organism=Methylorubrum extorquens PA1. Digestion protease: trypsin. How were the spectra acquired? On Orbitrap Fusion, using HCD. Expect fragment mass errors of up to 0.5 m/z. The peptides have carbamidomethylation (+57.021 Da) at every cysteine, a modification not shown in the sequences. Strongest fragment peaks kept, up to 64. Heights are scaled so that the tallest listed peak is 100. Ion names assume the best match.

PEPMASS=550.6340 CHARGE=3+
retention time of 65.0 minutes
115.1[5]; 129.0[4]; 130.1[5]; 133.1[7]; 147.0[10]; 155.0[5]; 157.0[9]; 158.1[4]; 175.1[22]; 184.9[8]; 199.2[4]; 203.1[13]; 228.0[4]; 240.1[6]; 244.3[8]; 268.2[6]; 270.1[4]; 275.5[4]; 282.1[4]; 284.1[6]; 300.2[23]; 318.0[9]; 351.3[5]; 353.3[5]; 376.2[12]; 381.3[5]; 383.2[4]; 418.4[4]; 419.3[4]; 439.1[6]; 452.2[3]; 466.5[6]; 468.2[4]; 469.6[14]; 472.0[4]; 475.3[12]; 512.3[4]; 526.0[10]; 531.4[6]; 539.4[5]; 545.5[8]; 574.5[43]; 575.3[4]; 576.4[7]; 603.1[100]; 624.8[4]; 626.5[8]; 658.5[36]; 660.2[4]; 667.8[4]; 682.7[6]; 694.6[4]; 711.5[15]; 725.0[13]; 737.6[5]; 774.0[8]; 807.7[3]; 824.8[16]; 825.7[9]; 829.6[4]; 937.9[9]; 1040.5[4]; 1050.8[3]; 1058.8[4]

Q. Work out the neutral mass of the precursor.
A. With 1.00728 as the proton mass, (m/z − 1.00728) × 3 = 1648.880 Da.

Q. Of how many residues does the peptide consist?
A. 15 residues in total.

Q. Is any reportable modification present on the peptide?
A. No, nothing to report.

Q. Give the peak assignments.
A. y1 = 147.0; y3 = 376.2; y4 = 475.3; y6 = 711.5; y7 = 824.8; y8^2 = 469.6; y9 = 1050.8; y9^2 = 526.0; y11^2 = 603.1; b2 = 203.1; b3 = 318.0; y1-NH3 = 130.1; b3-H2O = 300.2; a2 = 175.1; y5 or y10^2 = 574.5; y7 isotope = 825.7

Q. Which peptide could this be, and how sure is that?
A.
* DSDQGPILLHVVTQK [firm]

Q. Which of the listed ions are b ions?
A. b2 and b3.